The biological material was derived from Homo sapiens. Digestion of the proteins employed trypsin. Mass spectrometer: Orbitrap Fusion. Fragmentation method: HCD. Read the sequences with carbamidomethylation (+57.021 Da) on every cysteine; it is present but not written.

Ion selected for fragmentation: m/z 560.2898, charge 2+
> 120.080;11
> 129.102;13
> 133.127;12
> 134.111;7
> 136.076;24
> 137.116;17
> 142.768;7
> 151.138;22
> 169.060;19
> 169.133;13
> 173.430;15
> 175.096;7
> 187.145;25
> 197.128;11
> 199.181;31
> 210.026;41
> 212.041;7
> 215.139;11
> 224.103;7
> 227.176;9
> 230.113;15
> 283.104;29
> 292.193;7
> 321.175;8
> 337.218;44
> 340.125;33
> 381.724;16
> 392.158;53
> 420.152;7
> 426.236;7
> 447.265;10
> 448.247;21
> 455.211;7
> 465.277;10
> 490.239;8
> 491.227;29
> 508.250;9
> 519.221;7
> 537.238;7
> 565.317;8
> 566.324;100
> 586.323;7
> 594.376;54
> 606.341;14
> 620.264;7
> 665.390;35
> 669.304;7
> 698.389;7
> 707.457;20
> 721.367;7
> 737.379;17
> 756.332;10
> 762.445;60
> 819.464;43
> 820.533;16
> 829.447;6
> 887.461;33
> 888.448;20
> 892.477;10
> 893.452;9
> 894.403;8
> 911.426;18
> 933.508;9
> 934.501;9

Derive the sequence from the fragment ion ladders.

The precursor is at m/z 560.2898, its charge is 2+, and its neutral mass is 1118.565 Da.

y series, C-terminal residue first, counted from water plus a proton (19.018):
y1 151.138: +132.120 = K(+4.03)
y2 337.218: +186.080 = W
y3 465.277: +128.059 = Q
y4 566.324: +101.047 = T
y5 665.390: +99.066 = V
y6 762.445: +97.055 = P
y7 819.464: +57.019 = G
y8 933.508: +114.044 = N
Mass difference, last y ion to MH+: 186.06 = a gap that may be W, or A + D, or E + G (this step gives no order)

Result: [186.06]NGPVTQWK[Label:2H(4)], incomplete where a mass is shown.

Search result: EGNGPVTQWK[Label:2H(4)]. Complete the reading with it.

The gap of 186.06 is EG, calculated 186.064.
The peptide's calculated mass is 1118.566 Da.

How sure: very strong
Annotated peaks:
- 151.138: y1+
- 337.218: y2+
- 465.277: y3+
- 566.324: y4+
- 665.390: y5+
- 762.445: y6+
- 381.724: y6++
- 819.464: y7+
- 933.508: y8+
- 133.127: y1-H2O+
- 134.111: y1-NH3+
- 447.265: y3-H2O+
- 448.247: y3-NH3+
- 169.060: b2-H2O+
- 283.104: b3-H2O+
- 340.125: b4-H2O+
- 537.238: b6-NH3+
- 426.236: int(PVTQ)